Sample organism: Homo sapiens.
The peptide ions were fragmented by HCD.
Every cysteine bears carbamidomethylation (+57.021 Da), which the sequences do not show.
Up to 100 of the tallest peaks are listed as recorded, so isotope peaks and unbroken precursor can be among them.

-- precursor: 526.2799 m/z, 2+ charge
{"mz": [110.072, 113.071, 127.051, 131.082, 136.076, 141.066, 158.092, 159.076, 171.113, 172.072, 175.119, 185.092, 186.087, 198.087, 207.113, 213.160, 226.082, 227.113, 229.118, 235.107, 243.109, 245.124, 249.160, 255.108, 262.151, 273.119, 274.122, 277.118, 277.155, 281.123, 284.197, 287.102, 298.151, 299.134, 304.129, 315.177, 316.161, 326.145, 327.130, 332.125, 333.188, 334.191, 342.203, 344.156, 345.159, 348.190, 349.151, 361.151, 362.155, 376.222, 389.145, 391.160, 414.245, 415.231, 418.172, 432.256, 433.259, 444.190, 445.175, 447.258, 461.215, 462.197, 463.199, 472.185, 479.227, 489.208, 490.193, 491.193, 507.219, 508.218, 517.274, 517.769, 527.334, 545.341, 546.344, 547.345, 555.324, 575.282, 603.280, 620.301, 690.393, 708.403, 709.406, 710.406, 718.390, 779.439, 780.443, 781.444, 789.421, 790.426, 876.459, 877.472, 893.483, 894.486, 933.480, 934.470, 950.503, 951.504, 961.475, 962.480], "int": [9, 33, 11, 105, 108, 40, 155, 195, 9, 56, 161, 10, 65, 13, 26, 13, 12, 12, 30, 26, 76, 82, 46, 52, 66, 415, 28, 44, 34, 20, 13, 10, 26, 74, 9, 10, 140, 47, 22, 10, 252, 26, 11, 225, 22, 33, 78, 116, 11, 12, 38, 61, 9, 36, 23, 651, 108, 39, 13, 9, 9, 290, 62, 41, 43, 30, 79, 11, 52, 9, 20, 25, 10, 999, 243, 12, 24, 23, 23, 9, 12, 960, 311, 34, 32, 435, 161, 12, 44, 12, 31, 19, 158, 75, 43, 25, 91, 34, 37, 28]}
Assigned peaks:
- y1, 175.119
- y2, 262.151
- y3, 333.188
- y4, 432.256
- y5, 545.341
- y6, 708.403
- y7, 779.439
- y8, 893.483
- y9, 950.503
- b2, 159.076
- b3, 273.119
- b4, 344.156
- b5, 507.219
- b6, 620.301
- y1-NH3, 158.092
- y3-H2O, 315.177
- y3-NH3, 316.161
- y4-H2O, 414.245
- y4-NH3, 415.231
- y6-H2O, 690.393
- y8-NH3, 876.459
- y9-NH3, 933.480
- b2-H2O, 141.066
- b3-H2O, 255.108
- b4-H2O, 326.145
- b4-NH3, 327.130
- b5-H2O, 489.208
- b5-NH3, 490.193
- b6-NH3, 603.280
- a2, 131.082
- a3, 245.124
- a5, 479.227
- precursor-H2O^2, 517.274
- precursor-NH3^2, 517.769
- internal VA, 171.113
- internal GN, 172.072
- internal NA, 186.087
- internal AY-CO, 207.113
- internal IV, 213.160
- internal AY, 235.107
- internal GNA, 243.109
- internal YI-CO, 249.160
- internal YI, 277.155
- internal IVA, 284.197
- internal AYI, 348.190
- internal NAY, 349.151
- internal YIV, 376.222
- internal AYIV, 447.258
- imm Y, 136.076
- b3 M+1, 274.122
- y3 M+1, 334.191
- b4 M+1, 345.159
- y4 M+1, 433.259
- b5-NH3 M+1, 491.193
- b5 M+1, 508.218
- y5 M+1, 546.344
- y5 M+2, 547.345
- y6 M+1, 709.406
- y6 M+2, 710.406
- y7 M+1, 780.443
- y7 M+2, 781.444
- y8 M+1, 894.486
- y9 M+1, 951.504
Best candidate: TGNAYIVASR
Match probability: 99%
Modified residues: none | Elemental formula: C45H74N14O15 | Share of listed intensity explained: 85% | Protein match: Beta-1,3-galactosyl-O-glycosyl-glycoprotein beta-1,6-N-acetylglucosaminyltransferase 3 (GCNT3, O95395) | Residues: 294-303 | Observed mass: 1050.545 Da